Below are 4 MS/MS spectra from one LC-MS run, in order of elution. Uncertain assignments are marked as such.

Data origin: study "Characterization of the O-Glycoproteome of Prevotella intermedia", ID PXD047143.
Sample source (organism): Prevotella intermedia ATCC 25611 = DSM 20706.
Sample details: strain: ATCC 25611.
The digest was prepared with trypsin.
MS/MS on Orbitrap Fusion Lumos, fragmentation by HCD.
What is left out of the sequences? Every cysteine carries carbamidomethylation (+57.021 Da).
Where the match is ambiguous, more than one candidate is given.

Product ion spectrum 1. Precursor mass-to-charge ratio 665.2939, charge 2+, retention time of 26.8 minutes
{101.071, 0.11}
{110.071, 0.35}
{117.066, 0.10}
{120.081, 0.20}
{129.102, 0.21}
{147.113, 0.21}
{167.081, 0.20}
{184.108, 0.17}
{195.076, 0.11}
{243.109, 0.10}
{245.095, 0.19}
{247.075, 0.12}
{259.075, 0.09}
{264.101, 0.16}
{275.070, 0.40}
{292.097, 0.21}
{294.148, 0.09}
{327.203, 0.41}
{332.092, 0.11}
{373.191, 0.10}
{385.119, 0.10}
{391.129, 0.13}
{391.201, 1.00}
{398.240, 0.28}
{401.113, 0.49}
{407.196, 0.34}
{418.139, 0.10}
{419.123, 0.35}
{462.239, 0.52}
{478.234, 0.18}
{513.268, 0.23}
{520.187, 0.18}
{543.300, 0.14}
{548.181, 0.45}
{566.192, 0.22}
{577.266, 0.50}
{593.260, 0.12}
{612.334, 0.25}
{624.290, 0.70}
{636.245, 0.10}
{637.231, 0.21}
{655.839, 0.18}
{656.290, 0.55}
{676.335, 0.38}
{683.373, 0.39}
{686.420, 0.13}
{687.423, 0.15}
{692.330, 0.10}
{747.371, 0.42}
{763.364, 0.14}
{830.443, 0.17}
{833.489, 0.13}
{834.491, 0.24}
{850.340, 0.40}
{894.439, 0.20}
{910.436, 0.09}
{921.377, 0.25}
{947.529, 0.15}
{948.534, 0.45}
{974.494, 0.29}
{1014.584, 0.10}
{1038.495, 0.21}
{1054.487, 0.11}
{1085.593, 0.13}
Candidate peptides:
- QM(diox)GSFAVDAPM(ox)K (prob. 0.90)
Error: -0.6 ppm
Bonds covered: 9 of 11
Taxon: Prevotella intermedia
Neutral mass: 1328.573 Da
Peak identities:
{101.071, 0.11} a1
{110.071, 0.35} ?
{117.066, 0.10} ?
{120.081, 0.20} Imm-F
{129.102, 0.21} y1-H2O
{147.113, 0.21} y1
{167.081, 0.20} ?
{184.108, 0.17} ?
{195.076, 0.11} ?
{243.109, 0.10} ?
{245.095, 0.19} internal PM(ox)
{247.075, 0.12} ?
{259.075, 0.09} ?
{264.101, 0.16} a2
{275.070, 0.40} b2-NH3
{292.097, 0.21} b2
{294.148, 0.09} y2
{327.203, 0.41} y3-CH4SO
{332.092, 0.11} b3-NH3
{373.191, 0.10} y3-H2O
{385.119, 0.10} ?
{391.129, 0.13} ?
{391.201, 1.00} y3
{398.240, 0.28} y4-CH4SO
{401.113, 0.49} ?
{407.196, 0.34} ?
{418.139, 0.10} b4-H2O
{419.123, 0.35} b4-NH3
{462.239, 0.52} y4
{478.234, 0.18} ?
{513.268, 0.23} y5-CH4SO
{520.187, 0.18} ?
{543.300, 0.14} ?
{548.181, 0.45} ?
{566.192, 0.22} b5-NH3
{577.266, 0.50} y5
{593.260, 0.12} ?
{612.334, 0.25} y6-CH4SO
{624.290, 0.70} ?
{636.245, 0.10} b6-H2O
{637.231, 0.21} b6-NH3
{655.839, 0.18} ?
{656.290, 0.55} parent-H2O++
{676.335, 0.38} y6
{683.373, 0.39} y7-CH4SO
{686.420, 0.13} ?
{687.423, 0.15} ?
{692.330, 0.10} ?
{747.371, 0.42} y7
{763.364, 0.14} ?
{830.443, 0.17} y8-CH4SO
{833.489, 0.13} ?
{834.491, 0.24} ?
{850.340, 0.40} b8-H2O
{894.439, 0.20} y8
{910.436, 0.09} ?
{921.377, 0.25} b9-H2O
{947.529, 0.15} ?
{948.534, 0.45} ?
{974.494, 0.29} y10-CH4SO
{1014.584, 0.10} ?
{1038.495, 0.21} y10
{1054.487, 0.11} ?
{1085.593, 0.13} ?

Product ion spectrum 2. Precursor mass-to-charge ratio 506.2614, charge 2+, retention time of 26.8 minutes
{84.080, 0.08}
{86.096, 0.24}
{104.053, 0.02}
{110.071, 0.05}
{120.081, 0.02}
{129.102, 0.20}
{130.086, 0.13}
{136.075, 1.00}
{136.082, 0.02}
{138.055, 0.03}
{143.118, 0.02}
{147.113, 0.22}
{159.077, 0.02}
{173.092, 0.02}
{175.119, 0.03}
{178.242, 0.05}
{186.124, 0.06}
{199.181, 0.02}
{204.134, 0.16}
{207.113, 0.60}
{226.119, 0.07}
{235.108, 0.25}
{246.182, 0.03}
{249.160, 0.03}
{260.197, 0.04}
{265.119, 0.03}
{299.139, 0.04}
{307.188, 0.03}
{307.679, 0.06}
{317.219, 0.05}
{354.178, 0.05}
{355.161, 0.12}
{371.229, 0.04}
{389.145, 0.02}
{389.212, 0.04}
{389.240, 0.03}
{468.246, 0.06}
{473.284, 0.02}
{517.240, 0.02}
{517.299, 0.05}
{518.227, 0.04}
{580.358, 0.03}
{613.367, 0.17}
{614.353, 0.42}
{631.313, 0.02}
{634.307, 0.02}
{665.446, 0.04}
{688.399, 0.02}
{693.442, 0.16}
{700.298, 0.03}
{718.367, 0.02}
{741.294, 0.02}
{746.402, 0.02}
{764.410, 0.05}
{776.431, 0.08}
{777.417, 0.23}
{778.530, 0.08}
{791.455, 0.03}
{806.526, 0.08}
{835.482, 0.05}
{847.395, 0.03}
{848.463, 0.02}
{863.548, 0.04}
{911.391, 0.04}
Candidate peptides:
- AYYPQQ(deam)IK (prob. 0.85)
- AYYPQ(deam)QIK (prob. 0.10)
The fragments leave the site open.
Error: +0.9 ppm
Bonds covered: 6 of 7
Neutral mass: 1010.508 Da
Peak identities (top candidate):
{84.080, 0.08} Imm-K-NH3
{86.096, 0.24} Imm-L/I
{104.053, 0.02} ?
{110.071, 0.05} ?
{120.081, 0.02} ?
{129.102, 0.20} y1-H2O
{130.086, 0.13} y1-NH3
{136.075, 1.00} Imm-Y
{136.082, 0.02} ?
{138.055, 0.03} ?
{143.118, 0.02} ?
{147.113, 0.22} y1
{159.077, 0.02} ?
{173.092, 0.02} ?
{175.119, 0.03} ?
{178.242, 0.05} ?
{186.124, 0.06} ?
{199.181, 0.02} ?
{204.134, 0.16} ?
{207.113, 0.60} a2
{226.119, 0.07} internal PQ
{235.108, 0.25} b2
{246.182, 0.03} ?
{249.160, 0.03} ?
{260.197, 0.04} y2
{265.119, 0.03} ?
{299.139, 0.04} ?
{307.188, 0.03} ?
{307.679, 0.06} y5++
{317.219, 0.05} ?
{354.178, 0.05} ?
{355.161, 0.12} internal PQQ(deam)
{371.229, 0.04} y3-H2O
{389.145, 0.02} ?
{389.212, 0.04} y6++
{389.240, 0.03} y3
{468.246, 0.06} internal PQQ(deam)I
{473.284, 0.02} ?
{517.240, 0.02} ?
{517.299, 0.05} y4
{518.227, 0.04} internal YPQQ(deam)
{580.358, 0.03} ?
{613.367, 0.17} ?
{614.353, 0.42} y5
{631.313, 0.02} ?
{634.307, 0.02} ?
{665.446, 0.04} ?
{688.399, 0.02} ?
{693.442, 0.16} ?
{700.298, 0.03} ?
{718.367, 0.02} ?
{741.294, 0.02} ?
{746.402, 0.02} ?
{764.410, 0.05} ?
{776.431, 0.08} ?
{777.417, 0.23} y6
{778.530, 0.08} ?
{791.455, 0.03} ?
{806.526, 0.08} ?
{835.482, 0.05} ?
{847.395, 0.03} b7-H2O
{848.463, 0.02} ?
{863.548, 0.04} ?
{911.391, 0.04} ?

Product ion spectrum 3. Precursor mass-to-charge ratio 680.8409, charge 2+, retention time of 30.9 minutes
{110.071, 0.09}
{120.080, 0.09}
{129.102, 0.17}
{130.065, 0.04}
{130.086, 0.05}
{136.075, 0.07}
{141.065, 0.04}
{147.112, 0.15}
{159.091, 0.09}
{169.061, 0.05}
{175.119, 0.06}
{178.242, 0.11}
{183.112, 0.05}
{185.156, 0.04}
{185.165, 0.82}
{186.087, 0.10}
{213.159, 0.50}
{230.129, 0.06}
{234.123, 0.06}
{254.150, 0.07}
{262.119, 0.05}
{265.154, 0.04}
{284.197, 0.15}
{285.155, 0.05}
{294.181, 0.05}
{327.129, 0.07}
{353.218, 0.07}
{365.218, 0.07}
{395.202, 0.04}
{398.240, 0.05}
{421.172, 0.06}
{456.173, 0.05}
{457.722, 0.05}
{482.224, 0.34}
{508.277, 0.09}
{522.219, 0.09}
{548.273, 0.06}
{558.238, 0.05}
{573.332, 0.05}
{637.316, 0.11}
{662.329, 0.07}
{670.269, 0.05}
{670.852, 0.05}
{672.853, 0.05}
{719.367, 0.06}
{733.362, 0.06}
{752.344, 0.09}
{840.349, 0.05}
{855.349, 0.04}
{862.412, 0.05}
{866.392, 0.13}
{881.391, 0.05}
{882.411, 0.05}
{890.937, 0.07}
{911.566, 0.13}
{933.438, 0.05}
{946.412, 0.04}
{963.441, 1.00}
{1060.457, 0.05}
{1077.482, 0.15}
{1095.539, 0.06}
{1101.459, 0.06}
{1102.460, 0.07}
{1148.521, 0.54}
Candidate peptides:
- LVANPNDEE(me)AFK (prob. 0.85)
- LVANPNDE(me)EAFK (prob. 0.05)
The fragments leave the site open.
Error: +0.1 ppm
Bonds covered: 10 of 11
Neutral mass: 1359.667 Da
Peak identities (top candidate):
{110.071, 0.09} ?
{120.080, 0.09} Imm-F
{129.102, 0.17} y1-H2O
{130.065, 0.04} ?
{130.086, 0.05} y1-NH3
{136.075, 0.07} ?
{141.065, 0.04} ?
{147.112, 0.15} y1
{159.091, 0.09} ?
{169.061, 0.05} ?
{175.119, 0.06} ?
{178.242, 0.11} ?
{183.112, 0.05} ?
{185.156, 0.04} ?
{185.165, 0.82} a2
{186.087, 0.10} internal AN
{213.159, 0.50} b2
{230.129, 0.06} ?
{234.123, 0.06} ?
{254.150, 0.07} ?
{262.119, 0.05} ?
{265.154, 0.04} ?
{284.197, 0.15} b3
{285.155, 0.05} internal VAN
{294.181, 0.05} y2
{327.129, 0.07} internal PND
{353.218, 0.07} ?
{365.218, 0.07} y3
{395.202, 0.04} ?
{398.240, 0.05} b4
{421.172, 0.06} ?
{456.173, 0.05} internal PNDE
{457.722, 0.05} ?
{482.224, 0.34} y8++
{508.277, 0.09} y4
{522.219, 0.09} ?
{548.273, 0.06} ?
{558.238, 0.05} ?
{573.332, 0.05} ?
{637.316, 0.11} y5
{662.329, 0.07} ?
{670.269, 0.05} internal PNDEE(me)A
{670.852, 0.05} ?
{672.853, 0.05} ?
{719.367, 0.06} ?
{733.362, 0.06} ?
{752.344, 0.09} y6
{840.349, 0.05} ?
{855.349, 0.04} ?
{862.412, 0.05} ?
{866.392, 0.13} y7
{881.391, 0.05} ?
{882.411, 0.05} ?
{890.937, 0.07} ?
{911.566, 0.13} ?
{933.438, 0.05} ?
{946.412, 0.04} y8-NH3
{963.441, 1.00} y8
{1060.457, 0.05} y9-NH3
{1077.482, 0.15} y9
{1095.539, 0.06} ?
{1101.459, 0.06} ?
{1102.460, 0.07} ?
{1148.521, 0.54} y10

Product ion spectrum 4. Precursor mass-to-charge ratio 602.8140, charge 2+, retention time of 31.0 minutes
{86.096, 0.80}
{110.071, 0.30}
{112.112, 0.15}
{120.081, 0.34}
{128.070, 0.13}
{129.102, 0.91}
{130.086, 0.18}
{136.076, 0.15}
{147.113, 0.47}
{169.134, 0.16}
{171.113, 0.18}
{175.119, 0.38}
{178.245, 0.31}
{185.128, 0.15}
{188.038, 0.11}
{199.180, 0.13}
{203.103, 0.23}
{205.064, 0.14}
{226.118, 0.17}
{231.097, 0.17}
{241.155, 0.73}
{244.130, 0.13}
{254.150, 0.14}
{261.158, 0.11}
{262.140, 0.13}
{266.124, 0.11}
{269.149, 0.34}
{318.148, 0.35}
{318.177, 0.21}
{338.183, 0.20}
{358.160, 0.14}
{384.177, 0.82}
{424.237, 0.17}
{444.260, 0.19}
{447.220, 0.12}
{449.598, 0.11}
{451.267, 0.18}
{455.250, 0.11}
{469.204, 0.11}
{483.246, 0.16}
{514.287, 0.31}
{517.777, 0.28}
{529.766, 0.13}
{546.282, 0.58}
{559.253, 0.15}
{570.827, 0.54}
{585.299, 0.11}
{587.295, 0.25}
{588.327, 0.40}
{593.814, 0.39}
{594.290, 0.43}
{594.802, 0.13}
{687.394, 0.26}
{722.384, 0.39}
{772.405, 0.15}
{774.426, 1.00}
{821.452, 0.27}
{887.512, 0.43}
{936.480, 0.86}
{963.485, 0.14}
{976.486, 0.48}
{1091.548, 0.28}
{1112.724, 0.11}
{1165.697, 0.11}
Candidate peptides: no reliable match
Neutral mass: 1203.613 Da